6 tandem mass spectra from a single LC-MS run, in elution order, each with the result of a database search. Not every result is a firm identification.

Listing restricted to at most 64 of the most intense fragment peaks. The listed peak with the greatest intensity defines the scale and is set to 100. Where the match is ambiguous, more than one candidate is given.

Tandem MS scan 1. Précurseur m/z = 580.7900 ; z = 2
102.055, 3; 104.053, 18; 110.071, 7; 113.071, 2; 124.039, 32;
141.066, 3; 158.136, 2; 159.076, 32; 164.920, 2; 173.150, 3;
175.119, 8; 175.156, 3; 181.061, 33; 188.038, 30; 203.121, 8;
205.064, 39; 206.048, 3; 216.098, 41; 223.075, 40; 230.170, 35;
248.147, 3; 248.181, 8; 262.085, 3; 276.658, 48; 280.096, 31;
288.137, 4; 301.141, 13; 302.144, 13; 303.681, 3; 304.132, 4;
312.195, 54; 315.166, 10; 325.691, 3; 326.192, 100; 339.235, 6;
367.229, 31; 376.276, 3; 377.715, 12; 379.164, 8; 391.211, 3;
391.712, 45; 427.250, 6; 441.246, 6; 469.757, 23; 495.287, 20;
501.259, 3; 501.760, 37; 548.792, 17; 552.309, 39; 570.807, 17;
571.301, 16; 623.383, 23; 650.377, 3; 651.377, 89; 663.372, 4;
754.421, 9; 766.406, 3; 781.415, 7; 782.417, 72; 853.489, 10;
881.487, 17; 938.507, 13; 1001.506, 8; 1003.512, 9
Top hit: [TMT6plex]-HQGVMVGM[Oxidation]G
Confidence: 99%
Modified residues: a TMT 6/10/11-plex tag on the N-terminus and oxidation on M8 | Elemental formula: C45[13C]4H82N13[15N]O14S2 | Bonds covered: 7 of 8 | Measured neutral mass: 1159.565 Da | Termini: one end was not made by the enzyme
Identified fragments:
223.075 y2+
280.096 y3+
379.164 y4+
367.229 b1+
495.287 b2+
552.309 b3+
651.377 b4+
326.192 b4++
782.417 b5+
391.712 b5++
881.487 b6+
441.246 b6++
938.507 b7+
469.757 b7++
159.076 y2-CH4SO+
205.064 y2-H2O+
216.098 y3-CH4SO+
262.085 y3-H2O+
315.166 y4-CH4SO+
339.235 a1+
623.383 a4+
754.421 a5+
853.489 a6+
548.792 parent-CH4SO++
288.137 internal GVM
304.132 internal VGM[Oxidation]
104.053 immonium M
110.071 immonium H
230.170 whole tag

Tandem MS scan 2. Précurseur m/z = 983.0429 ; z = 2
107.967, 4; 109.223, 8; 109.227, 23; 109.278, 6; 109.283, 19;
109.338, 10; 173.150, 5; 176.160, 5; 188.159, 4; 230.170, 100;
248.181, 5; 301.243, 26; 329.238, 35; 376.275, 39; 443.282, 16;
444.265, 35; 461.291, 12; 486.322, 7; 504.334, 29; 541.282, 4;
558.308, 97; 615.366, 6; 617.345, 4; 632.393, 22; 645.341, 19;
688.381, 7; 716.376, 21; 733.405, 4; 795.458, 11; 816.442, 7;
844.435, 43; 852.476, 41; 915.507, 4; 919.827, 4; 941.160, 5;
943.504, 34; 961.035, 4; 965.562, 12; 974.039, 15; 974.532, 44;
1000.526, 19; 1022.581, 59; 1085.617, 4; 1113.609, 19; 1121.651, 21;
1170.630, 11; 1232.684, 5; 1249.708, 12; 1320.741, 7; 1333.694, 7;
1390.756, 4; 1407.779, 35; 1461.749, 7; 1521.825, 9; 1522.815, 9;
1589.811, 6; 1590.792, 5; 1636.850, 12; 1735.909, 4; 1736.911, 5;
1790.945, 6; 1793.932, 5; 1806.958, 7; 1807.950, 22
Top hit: [TMT6plex]-VNN[Deamidated]SAQVGLGYQQK[TMT6plex]
Confidence: 65%
Alternatives: [TMT6plex]-VN[Deamidated]NSAQVGLGYQQK[TMT6plex] (confidence 30%)
Positional isomers that this scan does not fully resolve.
Protein: Voltage-dependent anion-selective channel (D9IG67) | Measured neutral mass: 1964.071 Da
Identified fragments, taking the likeliest candidate:
376.275 y1+
504.334 y2+
632.393 y3+
795.458 y4+
852.476 y5+
965.562 y6+
1022.581 y7+
1121.651 y8+
1249.708 y9+
1320.741 y10+
1407.779 y11+
1522.815 y12+
1636.850 y13+
329.238 b1+
443.282 b2+
558.308 b3+
645.341 b4+
716.376 b5+
844.435 b6+
943.504 b7+
1000.526 b8+
1113.609 b9+
1170.630 b10+
1333.694 b11+
1461.749 b12+
1589.811 b13+
486.322 y2-H2O+
615.366 y3-NH3+
1232.684 y9-NH3+
1390.756 y11-NH3+
541.282 b3-NH3+
301.243 a1+
617.345 a4+
688.381 a5+
816.442 a6+
915.507 a7+
1085.617 a9+
974.039 parent-H2O++
974.532 parent-NH3++
230.170 whole tag

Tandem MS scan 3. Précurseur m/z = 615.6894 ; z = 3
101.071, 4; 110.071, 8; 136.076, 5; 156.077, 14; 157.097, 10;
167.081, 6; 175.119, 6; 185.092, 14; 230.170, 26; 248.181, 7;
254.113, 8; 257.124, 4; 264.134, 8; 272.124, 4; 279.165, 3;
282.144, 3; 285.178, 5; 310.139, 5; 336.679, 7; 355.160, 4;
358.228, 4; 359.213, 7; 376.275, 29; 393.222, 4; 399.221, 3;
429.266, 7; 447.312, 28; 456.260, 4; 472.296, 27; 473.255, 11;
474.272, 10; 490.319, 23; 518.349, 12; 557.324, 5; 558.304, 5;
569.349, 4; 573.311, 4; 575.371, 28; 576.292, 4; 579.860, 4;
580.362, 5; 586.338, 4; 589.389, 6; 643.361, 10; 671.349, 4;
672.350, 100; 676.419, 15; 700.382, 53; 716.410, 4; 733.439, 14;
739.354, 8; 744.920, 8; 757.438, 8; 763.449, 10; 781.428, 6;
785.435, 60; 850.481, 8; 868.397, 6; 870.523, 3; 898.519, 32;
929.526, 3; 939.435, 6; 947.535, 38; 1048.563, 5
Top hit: [TMT6plex]-GAAQN[Deamidated]IIPSSTGAAK[TMT6plex]
Confidence: 98%
Modified residues: a TMT 6/10/11-plex tag on the N-terminus, deamidation on N5 and a TMT 6/10/11-plex tag on K15 | Elemental formula: C74[13C]8H139N19[15N]2O26 | Bonds covered: 13 of 14 | Protein: Glyceraldehyde-3-phosphate dehydrogenase (D7RF64) | Measured neutral mass: 1844.046 Da
Identified fragments:
376.275 y1+
447.312 y2+
518.349 y3+
575.371 y4+
676.419 y5+
763.449 y6+
850.481 y7+
947.535 y8+
474.272 y8++
358.228 b2+
429.266 b3+
557.324 b4+
672.350 b5+
785.435 b6+
898.519 b7+
929.526 y8-H2O+
700.382 y12-NH3++
757.438 a6+
870.523 a7+
157.097 internal PS-CO
167.081 internal PS-H2O
185.092 internal PS
254.113 internal PSS-H2O
272.124 internal PSS
101.071 immonium Q
230.170 whole tag

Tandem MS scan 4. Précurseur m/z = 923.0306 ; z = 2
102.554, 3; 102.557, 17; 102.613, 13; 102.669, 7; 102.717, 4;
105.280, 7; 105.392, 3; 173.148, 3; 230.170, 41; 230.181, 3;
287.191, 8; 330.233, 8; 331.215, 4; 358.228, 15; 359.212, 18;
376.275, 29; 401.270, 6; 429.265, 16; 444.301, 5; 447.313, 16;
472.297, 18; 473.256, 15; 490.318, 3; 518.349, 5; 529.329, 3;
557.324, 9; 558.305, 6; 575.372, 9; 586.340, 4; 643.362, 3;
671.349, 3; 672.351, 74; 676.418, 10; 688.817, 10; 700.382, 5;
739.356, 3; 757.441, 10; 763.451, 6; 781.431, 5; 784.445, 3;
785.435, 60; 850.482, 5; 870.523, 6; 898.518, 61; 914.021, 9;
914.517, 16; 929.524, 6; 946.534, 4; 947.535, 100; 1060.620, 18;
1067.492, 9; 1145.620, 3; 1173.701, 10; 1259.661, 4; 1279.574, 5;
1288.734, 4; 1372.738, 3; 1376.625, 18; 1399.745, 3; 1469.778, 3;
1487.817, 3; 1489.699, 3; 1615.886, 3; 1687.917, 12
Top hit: [TMT6plex]-GAAQN[Deamidated]IIPSSTGAAK[TMT6plex]
Confidence: 99%
Modified residues: a TMT 6/10/11-plex tag on the N-terminus, deamidation on N5 and a TMT 6/10/11-plex tag on K15 | Elemental formula: C74[13C]8H139N19[15N]2O26 | Bonds covered: 14 of 14 | Protein: Glyceraldehyde-3-phosphate dehydrogenase (D7RF64) | Measured neutral mass: 1844.047 Da
Identified fragments:
376.275 y1+
447.313 y2+
518.349 y3+
575.372 y4+
676.418 y5+
763.451 y6+
850.482 y7+
947.535 y8+
1060.620 y9+
1173.701 y10+
1288.734 y11+
1487.817 y13+
287.191 b1+
358.228 b2+
429.265 b3+
557.324 b4+
672.351 b5+
785.435 b6+
898.518 b7+
1469.778 b14+
929.524 y8-H2O+
700.382 y12-NH3++
330.233 a2+
401.270 a3+
529.329 a4+
757.441 a6+
870.523 a7+
914.021 parent-H2O++
914.517 parent-NH3++
230.170 whole tag

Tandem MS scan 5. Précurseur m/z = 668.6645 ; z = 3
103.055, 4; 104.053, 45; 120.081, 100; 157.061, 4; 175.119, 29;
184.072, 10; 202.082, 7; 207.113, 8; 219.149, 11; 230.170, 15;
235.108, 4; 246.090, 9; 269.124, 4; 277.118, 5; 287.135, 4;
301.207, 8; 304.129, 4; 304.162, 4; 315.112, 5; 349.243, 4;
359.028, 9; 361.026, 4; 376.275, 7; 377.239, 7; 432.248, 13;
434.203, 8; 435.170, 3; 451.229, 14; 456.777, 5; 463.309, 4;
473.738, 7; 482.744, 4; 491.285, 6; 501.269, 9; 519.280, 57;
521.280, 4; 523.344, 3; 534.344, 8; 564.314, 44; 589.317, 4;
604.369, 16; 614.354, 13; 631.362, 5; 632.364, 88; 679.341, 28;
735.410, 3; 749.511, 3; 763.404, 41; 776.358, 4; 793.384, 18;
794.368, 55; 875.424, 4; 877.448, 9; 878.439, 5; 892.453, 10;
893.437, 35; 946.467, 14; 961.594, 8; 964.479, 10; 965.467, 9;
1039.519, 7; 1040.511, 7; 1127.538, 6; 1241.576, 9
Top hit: [TMT6plex]-AMSIMNSFVN[Deamidated]DIFER
Confidence: 95%
Modified residues: a TMT 6/10/11-plex tag on the N-terminus and deamidation on N10 | Elemental formula: C85[13C]4H139N20[15N]O27S2 | Bonds covered: 14 of 14 | Protein: Histone H2B (A0A0N7G737) | Measured neutral mass: 2002.972 Da
Identified fragments:
175.119 y1+
304.162 y2+
451.229 y3+
564.314 y4+
679.341 y5+
794.368 y6+
893.437 y7+
1040.511 y8+
1127.538 y9+
1241.576 y10+
301.207 b1+
432.248 b2+
519.280 b3+
632.364 b4+
763.404 b5+
877.448 b6+
964.479 b7+
287.135 y2-NH3+
434.203 y3-NH3+
776.358 y6-H2O+
875.424 y7-H2O+
501.269 b3-H2O+
614.354 b4-H2O+
946.467 b7-H2O+
491.285 a3+
604.369 a4+
735.410 a5+
184.072 internal NS-H2O
202.082 internal NS
207.113 internal SF-CO
235.108 internal SF
246.090 internal MN
277.118 internal FE
104.053 immonium M
120.081 immonium F
230.170 whole tag

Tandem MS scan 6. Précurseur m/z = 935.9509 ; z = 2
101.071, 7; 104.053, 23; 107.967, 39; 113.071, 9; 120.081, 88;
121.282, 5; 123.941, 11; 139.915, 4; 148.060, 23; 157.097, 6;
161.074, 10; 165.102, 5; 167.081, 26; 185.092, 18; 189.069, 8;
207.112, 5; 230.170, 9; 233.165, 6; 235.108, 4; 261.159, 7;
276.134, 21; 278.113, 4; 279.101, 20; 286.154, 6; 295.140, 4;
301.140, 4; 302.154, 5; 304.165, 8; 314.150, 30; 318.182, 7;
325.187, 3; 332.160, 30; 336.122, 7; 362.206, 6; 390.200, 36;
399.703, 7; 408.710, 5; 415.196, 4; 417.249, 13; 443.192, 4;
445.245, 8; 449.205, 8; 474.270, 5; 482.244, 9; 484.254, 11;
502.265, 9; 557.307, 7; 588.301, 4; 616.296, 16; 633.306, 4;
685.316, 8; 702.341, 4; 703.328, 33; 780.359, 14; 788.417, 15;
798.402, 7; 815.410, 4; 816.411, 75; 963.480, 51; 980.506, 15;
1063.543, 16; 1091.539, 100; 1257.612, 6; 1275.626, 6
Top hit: [TMT6plex]-C[Carbamidomethyl]PESLFQPSFLGME
Confidence: 99%
Modified residues: a TMT 6/10/11-plex tag on the N-terminus and carbamidomethylation on C1 | Elemental formula: C81[13C]4H128N17[15N]O25S2 | Bonds covered: 11 of 13 | Protein: Skeletal muscle actin 1 (ActSK1, A0A0B5J9E4) | Measured neutral mass: 1869.887 Da | Termini: one end was not made by the enzyme
Identified fragments:
148.060 y1+
279.101 y2+
336.122 y3+
449.205 y4+
780.359 y7+
390.200 b1+
616.296 b3+
703.328 b4+
816.411 b5+
963.480 b6+
1091.539 b7+
1275.626 b9+
685.316 b4-H2O+
798.402 b5-H2O+
1257.612 b9-H2O+
362.206 a1+
588.301 a3+
788.417 a5+
1063.543 a7+
157.097 internal PS-CO
161.074 internal GM-CO
167.081 internal PS-H2O
185.092 internal PS
189.069 internal GM
207.112 internal SF-CO
233.165 internal LF-CO
235.108 internal SF
261.159 internal LF
276.134 internal FQ
302.154 internal LGM
314.150 internal PSF-H2O
318.182 internal FLG
332.160 internal PSF
445.245 internal PSFL
502.265 internal PSFLG
633.306 internal PSFLGM
702.341 internal PESLFQ
101.071 immonium Q
104.053 immonium M
120.081 immonium F
230.170 whole tag

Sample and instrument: The sample derives from Eriocheir sinensis. The sample: material: androgenic gland. Protein cleavage by trypsin. Mass spectrometer Q Exactive HF, fragmentation HCD.